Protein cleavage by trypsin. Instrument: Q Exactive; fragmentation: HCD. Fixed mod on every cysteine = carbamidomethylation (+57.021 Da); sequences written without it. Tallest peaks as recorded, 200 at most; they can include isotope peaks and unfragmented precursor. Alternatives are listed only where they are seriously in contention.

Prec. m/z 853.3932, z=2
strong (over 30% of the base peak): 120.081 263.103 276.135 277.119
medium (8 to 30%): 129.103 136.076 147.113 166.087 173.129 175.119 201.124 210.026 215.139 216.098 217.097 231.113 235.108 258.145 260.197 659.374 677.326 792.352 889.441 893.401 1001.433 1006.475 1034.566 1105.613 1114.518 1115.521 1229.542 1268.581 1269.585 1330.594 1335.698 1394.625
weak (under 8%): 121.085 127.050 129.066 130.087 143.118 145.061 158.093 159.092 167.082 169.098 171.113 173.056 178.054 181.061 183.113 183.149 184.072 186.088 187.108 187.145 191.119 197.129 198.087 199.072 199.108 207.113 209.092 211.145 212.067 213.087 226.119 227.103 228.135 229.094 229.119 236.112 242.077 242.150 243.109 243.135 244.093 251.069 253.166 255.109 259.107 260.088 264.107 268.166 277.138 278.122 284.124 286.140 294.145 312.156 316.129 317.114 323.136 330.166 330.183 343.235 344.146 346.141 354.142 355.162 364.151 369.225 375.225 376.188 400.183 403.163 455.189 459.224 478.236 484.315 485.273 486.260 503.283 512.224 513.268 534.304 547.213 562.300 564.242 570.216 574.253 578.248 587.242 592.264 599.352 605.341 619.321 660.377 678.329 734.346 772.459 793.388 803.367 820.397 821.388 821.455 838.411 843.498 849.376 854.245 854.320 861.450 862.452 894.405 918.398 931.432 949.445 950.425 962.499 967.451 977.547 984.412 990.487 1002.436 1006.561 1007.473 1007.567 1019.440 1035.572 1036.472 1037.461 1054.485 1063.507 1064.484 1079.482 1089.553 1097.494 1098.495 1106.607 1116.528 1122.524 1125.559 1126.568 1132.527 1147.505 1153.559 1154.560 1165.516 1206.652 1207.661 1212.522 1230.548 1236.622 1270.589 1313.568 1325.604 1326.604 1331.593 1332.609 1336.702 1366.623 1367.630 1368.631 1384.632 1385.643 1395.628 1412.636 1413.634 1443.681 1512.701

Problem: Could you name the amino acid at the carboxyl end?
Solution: Phenylalanine (F).

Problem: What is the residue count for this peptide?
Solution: The peptide is 14 residues long.

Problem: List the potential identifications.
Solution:
1. FDLTDIREYDGSQF (99%)

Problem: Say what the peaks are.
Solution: 120.081 -> imm. F; 263.103 -> b2+; 276.135 -> y2-H2O+; 277.119 -> y2-NH3+; 235.108 -> a2+; 1114.518 -> y9+; 1268.581 -> b10+; 136.076 -> imm. Y; 166.087 -> y1+; 1269.585 -> b10+ M+1; 1115.521 -> y9+ M+1; 1394.625 -> b12-H2O+; 1229.542 -> y10+; 1001.433 -> y8+; 1330.594 -> y11+; 312.156 -> DLT-H2O internal; 376.188 -> b3+; 1125.559 -> a9+; 1325.604 -> b11+; 1412.636 -> b12+; 1097.494 -> y9-NH3+; 1395.628 -> b12-H2O+ M+1; 121.085 -> imm. F M+1; 1230.548 -> y10+ M+1; 1384.632 -> a12+; 962.499 -> a8+; 564.242 -> REYD internal; 330.166 -> DLT internal; 861.450 -> b7+; 294.145 -> y2+; 242.077 -> DGS-H2O internal; 364.151 -> y3-NH3+; 264.107 -> b2+ M+1; 1385.643 -> a12+ M+1; 990.487 -> b8+; 1331.593 -> y11+ M+1; 1413.634 -> b12+ M+1; 1002.436 -> y8+ M+1; 984.412 -> y8-NH3+; 1443.681 -> y12+; 592.264 -> b5+; 459.224 -> b4-H2O+; 1212.522 -> y10-NH3+; 277.138 -> y2-H2O+ M+1; 1270.589 -> b10+ M+2; 1098.495 -> y9-NH3+ M+1; 1326.604 -> b11+ M+1; 1126.568 -> a9+ M+1; 260.088 -> DGS internal; 862.452 -> b7+ M+1; 236.112 -> a2+ M+1; 1153.559 -> b9+; 574.253 -> b5-H2O+; 1116.528 -> y9+ M+2; 278.122 -> y2-NH3+ M+1; 562.300 -> IREY internal; 1313.568 -> y11-NH3+

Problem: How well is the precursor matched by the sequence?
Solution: A theoretical m/z of 853.3888 puts the error at +5.1 ppm.

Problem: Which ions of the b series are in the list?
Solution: b2, b3, b5, b7, b8, b9, b10, b11 and b12.

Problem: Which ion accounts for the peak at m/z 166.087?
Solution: m/z 166.087 represents y1+, namely the last residue (F), charge 1+.